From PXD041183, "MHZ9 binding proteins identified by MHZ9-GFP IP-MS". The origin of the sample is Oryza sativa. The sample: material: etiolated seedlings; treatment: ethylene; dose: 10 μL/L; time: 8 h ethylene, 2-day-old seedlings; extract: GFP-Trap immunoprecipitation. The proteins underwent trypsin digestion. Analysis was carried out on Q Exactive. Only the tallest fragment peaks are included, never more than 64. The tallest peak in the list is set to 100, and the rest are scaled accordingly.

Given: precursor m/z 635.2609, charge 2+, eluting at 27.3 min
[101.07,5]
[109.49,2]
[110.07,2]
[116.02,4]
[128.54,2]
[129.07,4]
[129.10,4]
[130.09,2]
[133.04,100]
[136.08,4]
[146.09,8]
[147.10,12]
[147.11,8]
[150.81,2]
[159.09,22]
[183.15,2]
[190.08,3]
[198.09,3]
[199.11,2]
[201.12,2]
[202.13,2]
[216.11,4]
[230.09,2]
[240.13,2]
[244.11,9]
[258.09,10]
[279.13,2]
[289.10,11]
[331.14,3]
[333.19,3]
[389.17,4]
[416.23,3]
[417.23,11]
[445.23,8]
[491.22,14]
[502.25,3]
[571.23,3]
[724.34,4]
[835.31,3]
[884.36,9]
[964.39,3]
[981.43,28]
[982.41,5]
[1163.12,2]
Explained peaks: 147.11 y1 +K, 333.19 y2 +W, 724.34 y5 +YNN, 884.36 y6 +C[Carbamidomethyl], 981.43 y7 +P, 491.22 y7^2, 571.23 y8^2 +C[Carbamidomethyl], 129.07 b2 +GA, 289.10 b3 +C[Carbamidomethyl], 129.10 y1-H2O, 130.09 y1-NH3, 964.39 y7-NH3, 101.07 a2, 835.31 internal PC[Carbamidomethyl]YNNW, 133.04 C(cam) immonium, 136.08 Y immonium, 159.09 W immonium
Best candidate: GAC[Carbamidomethyl]PC[Carbamidomethyl]YNNWK
Confidence in the match: secure
Not ruled out: none
Elemental formula: C54H76N16O16S2; Monoisotopic mass: 1268.5067 Da; Mass error: +0.5 ppm; Bonds covered: 6 of 9; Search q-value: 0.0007; Precursor neutral mass: 1268.507 Da